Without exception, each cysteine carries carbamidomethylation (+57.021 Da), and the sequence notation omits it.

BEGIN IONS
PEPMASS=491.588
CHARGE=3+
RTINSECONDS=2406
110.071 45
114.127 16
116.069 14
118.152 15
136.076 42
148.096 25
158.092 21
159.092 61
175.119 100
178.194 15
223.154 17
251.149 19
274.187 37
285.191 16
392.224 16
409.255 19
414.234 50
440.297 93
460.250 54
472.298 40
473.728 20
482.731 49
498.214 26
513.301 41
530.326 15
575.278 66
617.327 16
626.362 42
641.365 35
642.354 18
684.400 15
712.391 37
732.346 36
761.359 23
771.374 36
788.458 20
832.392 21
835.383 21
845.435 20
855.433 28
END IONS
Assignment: K[Dimethyl]QEVQAWDGEVR (very likely, 90%)
Modifications: dimethylation on K1
Calculated monoisotopic mass: 1471.7419 Da
Matched intensity: 44%
Cleavages seen: 9 of 11
Species: Mus musculus
Precursor neutral mass: 1471.742 Da
Residues the ladder does not order: K1-Q2, G9-E10
Ion assignments:
158.092,y1-NH3+
159.092,immonium W
175.119,y1+
274.187,y2+
285.191,b2+
414.234,b3+
460.250,y4+
513.301,b4+
575.278,y5+
641.365,b5+
684.400,a6+
712.391,b6+
761.359,y6+
832.392,y7+

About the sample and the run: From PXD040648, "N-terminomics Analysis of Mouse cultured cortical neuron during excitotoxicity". The sample comes from Mus musculus. Sample conditions: strain: C57BL/6; material: primary cortical neurons (embryonic, 7 days in vitro); medium: neurobasal medium with B27; extract: N-terminal peptide enrichment (TAILS); fraction: fraction 1. Enzymatic digestion was performed using trypsin. How were the spectra acquired? On LTQ Orbitrap, using HCD.